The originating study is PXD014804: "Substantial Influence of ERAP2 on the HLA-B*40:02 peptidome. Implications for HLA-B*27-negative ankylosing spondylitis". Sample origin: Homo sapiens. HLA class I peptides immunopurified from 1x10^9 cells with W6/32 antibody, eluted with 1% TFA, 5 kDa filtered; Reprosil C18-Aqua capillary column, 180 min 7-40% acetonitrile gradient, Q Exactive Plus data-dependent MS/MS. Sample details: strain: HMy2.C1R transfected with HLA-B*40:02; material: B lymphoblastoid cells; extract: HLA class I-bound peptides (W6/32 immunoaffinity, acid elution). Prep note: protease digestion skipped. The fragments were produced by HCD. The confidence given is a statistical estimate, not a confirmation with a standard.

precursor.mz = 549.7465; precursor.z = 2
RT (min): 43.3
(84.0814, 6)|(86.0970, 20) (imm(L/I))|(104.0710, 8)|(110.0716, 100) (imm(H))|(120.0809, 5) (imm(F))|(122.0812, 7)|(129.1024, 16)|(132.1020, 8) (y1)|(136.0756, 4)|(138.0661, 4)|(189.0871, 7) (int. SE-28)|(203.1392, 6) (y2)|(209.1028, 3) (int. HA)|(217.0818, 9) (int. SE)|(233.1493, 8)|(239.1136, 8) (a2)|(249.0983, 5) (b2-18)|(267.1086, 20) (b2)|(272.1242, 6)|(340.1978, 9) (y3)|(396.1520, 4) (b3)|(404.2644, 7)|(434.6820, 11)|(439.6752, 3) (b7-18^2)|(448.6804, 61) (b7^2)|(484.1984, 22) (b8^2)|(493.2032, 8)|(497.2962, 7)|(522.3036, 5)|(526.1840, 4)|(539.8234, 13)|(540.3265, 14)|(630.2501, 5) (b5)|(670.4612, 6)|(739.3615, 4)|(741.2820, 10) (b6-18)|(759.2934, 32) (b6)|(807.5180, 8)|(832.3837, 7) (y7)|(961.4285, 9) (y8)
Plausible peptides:
1. HEEFSEHAL - 99%
Formula: C48H67N13O17
Calculated monoisotopic mass: 1097.4778 Da
Precursor mass error: +0.6 ppm
Intensity explained: 70%
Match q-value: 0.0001
Protein's organism: Homo sapiens
Observed mass: 1097.478 Da
Stretches of unproven order: F4-S5